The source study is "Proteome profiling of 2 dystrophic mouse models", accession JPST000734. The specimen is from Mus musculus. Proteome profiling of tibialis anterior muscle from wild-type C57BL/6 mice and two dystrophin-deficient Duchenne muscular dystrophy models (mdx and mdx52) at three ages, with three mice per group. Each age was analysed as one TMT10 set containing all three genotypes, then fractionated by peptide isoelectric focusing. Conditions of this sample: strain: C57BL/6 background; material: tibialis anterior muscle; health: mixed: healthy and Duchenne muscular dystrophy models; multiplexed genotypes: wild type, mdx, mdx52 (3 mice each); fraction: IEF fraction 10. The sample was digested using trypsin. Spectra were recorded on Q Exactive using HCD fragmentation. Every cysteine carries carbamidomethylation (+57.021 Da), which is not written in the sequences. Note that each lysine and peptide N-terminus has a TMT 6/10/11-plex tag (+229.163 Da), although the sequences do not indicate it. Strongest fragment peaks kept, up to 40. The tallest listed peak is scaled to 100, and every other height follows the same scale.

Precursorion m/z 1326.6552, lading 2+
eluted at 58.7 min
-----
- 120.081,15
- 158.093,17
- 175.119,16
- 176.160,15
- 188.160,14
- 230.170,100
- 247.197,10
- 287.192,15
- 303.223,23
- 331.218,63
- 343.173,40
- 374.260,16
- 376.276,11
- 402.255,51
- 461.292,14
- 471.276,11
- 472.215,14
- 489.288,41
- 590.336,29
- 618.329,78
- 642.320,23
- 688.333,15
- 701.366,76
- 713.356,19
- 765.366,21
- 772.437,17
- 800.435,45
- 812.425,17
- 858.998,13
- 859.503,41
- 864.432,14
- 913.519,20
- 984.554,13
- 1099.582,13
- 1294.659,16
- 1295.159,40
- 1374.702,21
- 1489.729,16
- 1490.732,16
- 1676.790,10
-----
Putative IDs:
  TASEM(+15.99)VLADDNFSTIVAAVEE(-18.01)GR | leaning, 75%
  TASEM(+15.99)VLADDNFSTIVAAVE(-18.01)EGR | doubtful, 10%
The site of the modification is ambiguous.
Matched peaks, assuming the first:
175.119: y(1)
343.173: y(3)
472.215: y(4)
642.320: y(6)
713.356: y(7)
812.425: y(8)
1374.702: y(13)
1489.729: y(14)
331.218: b(1)
402.255: b(2)
489.288: b(3)
618.329: b(4)
765.366: b(5)
864.432: b(6)
158.093: y(1)-NH3
471.276: b(3)-H2O
701.366: b(5)-CH4SO
800.435: b(6)-CH4SO
913.519: b(7)-CH4SO
984.554: b(8)-CH4SO
1099.582: b(9)-CH4SO
303.223: a(1)
374.260: a(2)
461.292: a(3)
590.336: a(4)
1294.659: precursor-CH4SO^2+
120.081: imm(F)
230.170: intact tag
1295.159: precursor-CH4SO^2+ iso1
1490.732: y(14) iso1